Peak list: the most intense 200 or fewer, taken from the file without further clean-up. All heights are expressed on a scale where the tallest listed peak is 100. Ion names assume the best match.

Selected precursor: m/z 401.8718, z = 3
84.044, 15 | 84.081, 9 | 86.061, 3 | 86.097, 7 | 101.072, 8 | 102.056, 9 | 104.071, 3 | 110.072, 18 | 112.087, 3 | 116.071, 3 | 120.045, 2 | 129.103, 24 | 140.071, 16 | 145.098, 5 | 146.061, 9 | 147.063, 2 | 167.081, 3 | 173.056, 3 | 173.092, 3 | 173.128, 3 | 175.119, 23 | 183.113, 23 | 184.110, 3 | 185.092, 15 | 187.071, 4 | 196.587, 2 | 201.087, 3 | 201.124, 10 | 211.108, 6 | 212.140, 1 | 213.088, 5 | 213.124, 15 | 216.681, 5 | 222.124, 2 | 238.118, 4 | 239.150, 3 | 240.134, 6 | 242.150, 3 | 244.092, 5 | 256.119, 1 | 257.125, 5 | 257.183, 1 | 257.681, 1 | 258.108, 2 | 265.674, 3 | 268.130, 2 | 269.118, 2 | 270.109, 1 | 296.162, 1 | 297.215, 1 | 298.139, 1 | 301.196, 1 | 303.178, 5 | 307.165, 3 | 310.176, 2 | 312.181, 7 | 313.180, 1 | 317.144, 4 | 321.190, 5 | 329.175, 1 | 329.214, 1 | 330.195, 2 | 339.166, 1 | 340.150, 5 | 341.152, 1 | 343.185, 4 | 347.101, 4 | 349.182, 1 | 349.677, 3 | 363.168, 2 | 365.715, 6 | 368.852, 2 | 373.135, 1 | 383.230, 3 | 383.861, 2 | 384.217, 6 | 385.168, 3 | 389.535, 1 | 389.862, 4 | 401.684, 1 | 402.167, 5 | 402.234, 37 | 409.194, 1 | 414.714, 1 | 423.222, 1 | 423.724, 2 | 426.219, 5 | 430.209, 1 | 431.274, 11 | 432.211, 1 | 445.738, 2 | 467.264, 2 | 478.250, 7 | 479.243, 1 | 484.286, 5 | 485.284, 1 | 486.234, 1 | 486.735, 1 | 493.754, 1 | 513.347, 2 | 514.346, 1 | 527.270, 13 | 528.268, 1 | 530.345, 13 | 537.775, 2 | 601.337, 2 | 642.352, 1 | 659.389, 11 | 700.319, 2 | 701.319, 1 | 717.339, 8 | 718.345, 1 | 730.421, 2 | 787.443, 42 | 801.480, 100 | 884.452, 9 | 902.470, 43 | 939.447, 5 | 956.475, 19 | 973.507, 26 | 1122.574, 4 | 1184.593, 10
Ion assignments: 175.119: y1 +R; 303.178: y2 +Q; 431.274: y3 +K; 530.345: y4 +V; 265.674: y4^2; 659.389: y5 +E; 330.195: y5^2; 730.421: y6 +A; 365.715: y6^2; 787.443: y7 +G; 902.470: y8 +D; 973.507: y9 +A; 642.352: y5-NH3; 321.190: y5-H2O^2; 884.452: y8-H2O; 956.475: y9-NH3; 478.250: y9-H2O^2; 213.088: b2-H2O; 102.056: a1; 244.092: internal ADG; 258.108: internal GAE; 373.135: internal DGAE; 84.044: immonium E-H2O; 84.081: immonium K-NH3; 101.072: immonium Q; 112.087: immonium R-NH3
Top hit: ETADGAEVKQR
Confidence: high
Not ruled out: none in contention
Mods: none; Molecular formula: C48H82N16O20; Calculated monoisotopic mass: 1202.5891 Da; Error: +3.7 ppm; Bonds covered: 9 of 10; Species: Homo sapiens; Measured neutral mass: 1202.594 Da; Order taken from the database: E1-T2

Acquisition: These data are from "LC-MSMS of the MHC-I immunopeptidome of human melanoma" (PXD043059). The sample was taken from Homo sapiens. Recorded for this sample: extract: MHC class I immunoprecipitated peptides. The experiment did not involve protease digestion of the sample. Run on orbitrap.